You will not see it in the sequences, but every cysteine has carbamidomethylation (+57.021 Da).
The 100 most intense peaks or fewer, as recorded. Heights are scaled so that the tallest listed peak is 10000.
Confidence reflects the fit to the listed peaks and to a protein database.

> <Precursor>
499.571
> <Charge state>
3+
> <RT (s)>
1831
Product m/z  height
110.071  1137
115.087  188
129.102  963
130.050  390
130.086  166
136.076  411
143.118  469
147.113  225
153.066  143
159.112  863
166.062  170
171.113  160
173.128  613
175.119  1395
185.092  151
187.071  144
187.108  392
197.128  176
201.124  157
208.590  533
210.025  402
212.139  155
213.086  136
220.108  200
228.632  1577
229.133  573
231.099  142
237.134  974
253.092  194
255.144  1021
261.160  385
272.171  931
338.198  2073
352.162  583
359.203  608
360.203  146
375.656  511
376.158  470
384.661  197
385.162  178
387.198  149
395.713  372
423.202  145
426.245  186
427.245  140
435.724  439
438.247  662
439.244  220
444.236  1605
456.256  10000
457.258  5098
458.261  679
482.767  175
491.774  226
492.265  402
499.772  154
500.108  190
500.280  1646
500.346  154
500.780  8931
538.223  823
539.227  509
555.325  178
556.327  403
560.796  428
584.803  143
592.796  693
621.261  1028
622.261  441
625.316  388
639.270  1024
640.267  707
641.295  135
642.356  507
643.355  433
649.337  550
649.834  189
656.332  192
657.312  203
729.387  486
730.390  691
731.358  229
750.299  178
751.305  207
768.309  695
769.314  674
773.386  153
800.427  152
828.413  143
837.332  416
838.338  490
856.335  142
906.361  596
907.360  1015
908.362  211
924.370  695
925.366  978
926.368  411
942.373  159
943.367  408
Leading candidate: VHDADTESSVPSPR, near certain
PTMs: none
Monoisotopic mass: 1495.6903 Da
Backbone bonds with an ion: 12 of 13
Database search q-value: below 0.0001
Protein: Lysyl tRNA synthetase-like protein (RAM_15770, A0A9R0NVX0)
Protein positions: 109-122
Protein's organism: Amycolatopsis mediterranei
Measured neutral mass: 1495.691 Da
Stretches of unproven order: V1-H2
Ion assignments:
110.071,Imm-H
159.112,SV-CO internal
175.119,y1
185.092,PS internal
187.071,DA internal
187.108,SV internal
197.128,VP internal
213.086,TE-H2O internal
228.632,y4 2+
229.133,y4 2+ M+1
231.099,TE internal
237.134,b2
253.092,HD internal
255.144,y2-NH3
272.171,y2
352.162,b3
359.203,y3
360.203,y3 M+1
375.656,b7-H2O 2+
376.158,b7-H2O 2+ M+1
384.661,b7 2+
385.162,b7 2+ M+1
423.202,b4
438.247,y4-H2O
456.256,y4
457.258,y4 M+1
458.261,y4 M+2
538.223,b5
539.227,b5 M+1
555.325,y5
621.261,b6-H2O
622.261,b6-H2O M+1
639.270,b6
640.267,b6 M+1
642.356,y6
643.355,y6 M+1
729.387,y7
750.299,b7-H2O
768.309,b7
769.314,b7 M+1
837.332,b8-H2O
924.370,b9-H2O
942.373,b9

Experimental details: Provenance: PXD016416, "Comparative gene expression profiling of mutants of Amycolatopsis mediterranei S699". The sample was obtained from Amycolatopsis mediterranei S699. Sample conditions: material: cells. The proteins underwent trypsin digestion. MS used: Q Exactive.